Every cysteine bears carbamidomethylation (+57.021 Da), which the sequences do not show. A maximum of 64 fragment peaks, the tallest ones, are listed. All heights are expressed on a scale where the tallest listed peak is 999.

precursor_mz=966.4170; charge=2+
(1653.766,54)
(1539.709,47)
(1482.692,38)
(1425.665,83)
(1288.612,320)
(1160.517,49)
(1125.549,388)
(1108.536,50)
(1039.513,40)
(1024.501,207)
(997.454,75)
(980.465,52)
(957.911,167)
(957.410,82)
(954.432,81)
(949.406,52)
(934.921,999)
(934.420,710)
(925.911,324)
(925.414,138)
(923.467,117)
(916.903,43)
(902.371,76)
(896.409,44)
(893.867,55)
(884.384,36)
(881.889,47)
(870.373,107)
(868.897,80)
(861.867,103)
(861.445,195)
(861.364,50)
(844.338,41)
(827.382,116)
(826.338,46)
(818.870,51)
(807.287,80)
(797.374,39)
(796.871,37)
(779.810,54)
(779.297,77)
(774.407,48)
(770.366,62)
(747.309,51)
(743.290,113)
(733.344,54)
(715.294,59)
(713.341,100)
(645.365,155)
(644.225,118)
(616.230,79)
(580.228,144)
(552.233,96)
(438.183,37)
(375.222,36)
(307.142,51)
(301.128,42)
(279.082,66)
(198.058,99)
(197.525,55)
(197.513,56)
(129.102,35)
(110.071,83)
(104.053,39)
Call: MM[Oxidation]NGGHYTYSENRVEK
Confidence in the match: low
Alternatives: M[Oxidation]MNGGHYTYSENRVEK [low]
The fragments leave the site open.
Protein: Parkinson disease protein 7 (PARK7, Q99497)
Residues: 133-148
Peak identities for the leading candidate:
104.053	immonium M
110.071	immonium H
129.102	y1-H2O
279.082	b2
375.222	y3
580.228	b6-CH4SO
616.230	a6
644.225	b6
645.365	y5
713.341	y11++
743.290	b7-CH4SO
770.366	y13++
774.407	y6
779.297	a7
807.287	b7
818.870	y14-NH3++
827.382	y14++
844.338	b8-CH4SO
861.445	y7
934.420	prec-CH4SO++
934.921	prec-CH4SO++ iso1
957.410	prec-H2O++
957.911	prec-NH3++
1024.501	y8
1125.549	y9
1288.612	y10
1425.665	y11
1482.692	y12
1539.709	y13
1653.766	y14

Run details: The sample analysed here came from Homo sapiens. Conditions of this sample: strain: HEK293; material: cells; extract: total proteome; method: SILAC labelling; fraction: 06. The protein sample was treated with trypsin for digestion. Frag. method: HCD.